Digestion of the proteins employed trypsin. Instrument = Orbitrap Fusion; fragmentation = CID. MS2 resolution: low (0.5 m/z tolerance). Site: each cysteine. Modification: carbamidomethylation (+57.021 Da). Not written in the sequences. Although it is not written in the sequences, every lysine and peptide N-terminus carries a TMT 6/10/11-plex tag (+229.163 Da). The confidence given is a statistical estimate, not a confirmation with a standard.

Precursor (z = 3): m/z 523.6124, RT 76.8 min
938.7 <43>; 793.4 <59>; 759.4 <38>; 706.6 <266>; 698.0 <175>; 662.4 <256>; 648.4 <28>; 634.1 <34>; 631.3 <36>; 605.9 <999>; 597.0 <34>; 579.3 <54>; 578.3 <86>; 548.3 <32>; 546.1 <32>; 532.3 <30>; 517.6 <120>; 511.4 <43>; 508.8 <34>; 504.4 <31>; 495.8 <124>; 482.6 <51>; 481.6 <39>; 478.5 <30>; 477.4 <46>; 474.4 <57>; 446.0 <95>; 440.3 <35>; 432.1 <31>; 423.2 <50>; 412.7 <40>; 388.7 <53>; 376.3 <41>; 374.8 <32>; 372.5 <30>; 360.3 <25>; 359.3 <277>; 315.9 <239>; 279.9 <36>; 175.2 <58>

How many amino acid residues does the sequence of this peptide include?
It has 11 residues.

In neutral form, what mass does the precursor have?
Subtract 1.00728 from the m/z and multiply the result by 3: 1567.815 Da.

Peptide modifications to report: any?
No, none to report.

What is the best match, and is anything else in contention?
RYVQMGMDIAR
Assignment confidence: 99%

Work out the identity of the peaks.
605.9 b8^2 | 359.3 y3 | 662.4 y6 or b9^2 | 315.9 b3-H2O^2 | 698.0 b10^2 | 517.6 precursor-H2O^3 | 446.0 b5-NH3^2 | 793.4 y7 | 175.2 y1 | 474.4 y4 | 548.3 b7^2 | 648.4 b3 | 360.3 y3 iso1

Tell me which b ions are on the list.
b3, b7, b8 and b10.

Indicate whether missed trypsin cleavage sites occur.
After R1; 1 in total.